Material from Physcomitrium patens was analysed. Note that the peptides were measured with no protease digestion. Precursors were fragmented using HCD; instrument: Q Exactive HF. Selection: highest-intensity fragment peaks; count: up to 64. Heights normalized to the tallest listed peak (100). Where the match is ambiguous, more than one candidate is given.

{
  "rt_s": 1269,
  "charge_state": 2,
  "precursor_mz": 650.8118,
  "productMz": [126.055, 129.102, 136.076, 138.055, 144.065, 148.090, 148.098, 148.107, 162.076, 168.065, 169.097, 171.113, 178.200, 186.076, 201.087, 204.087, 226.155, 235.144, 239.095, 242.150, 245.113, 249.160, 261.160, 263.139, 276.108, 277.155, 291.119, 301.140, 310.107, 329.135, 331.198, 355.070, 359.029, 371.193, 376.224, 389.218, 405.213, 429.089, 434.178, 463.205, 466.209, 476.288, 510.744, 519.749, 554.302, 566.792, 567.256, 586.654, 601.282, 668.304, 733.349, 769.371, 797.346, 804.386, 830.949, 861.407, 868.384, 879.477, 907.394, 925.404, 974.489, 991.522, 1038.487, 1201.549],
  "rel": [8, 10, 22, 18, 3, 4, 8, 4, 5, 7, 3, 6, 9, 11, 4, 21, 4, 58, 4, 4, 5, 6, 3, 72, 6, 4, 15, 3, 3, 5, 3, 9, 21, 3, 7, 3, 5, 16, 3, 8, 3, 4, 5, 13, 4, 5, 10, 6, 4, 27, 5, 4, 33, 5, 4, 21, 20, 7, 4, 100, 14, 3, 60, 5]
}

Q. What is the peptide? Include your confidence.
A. VYLGAETTRSM(+15.99)G
Reliability: 99%

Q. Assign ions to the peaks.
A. 136.076 = imm Y, 171.113 = internal LG, 201.087 = internal AE, 235.144 = a2+, 242.150 = internal LGA, 249.160 = internal YL-CO, 263.139 = b2+, 277.155 = internal YL, 310.107 = y3+, 371.193 = internal LGAE, 376.224 = b3+, 405.213 = internal YLGA, 463.205 = y9++, 466.209 = y4+, 510.744 = y10-H2O++, 519.749 = y10++, 567.256 = y5+, 601.282 = y11++, 668.304 = y6+, 733.349 = y7-CH4SO+, 797.346 = y7+, 804.386 = y8-CH4SO+, 861.407 = y9-CH4SO+, 868.384 = y8+, 907.394 = y9-H2O+, 925.404 = y9+, 974.489 = b9-NH3+, 991.522 = b9+, 1038.487 = y10+, 1201.549 = y11+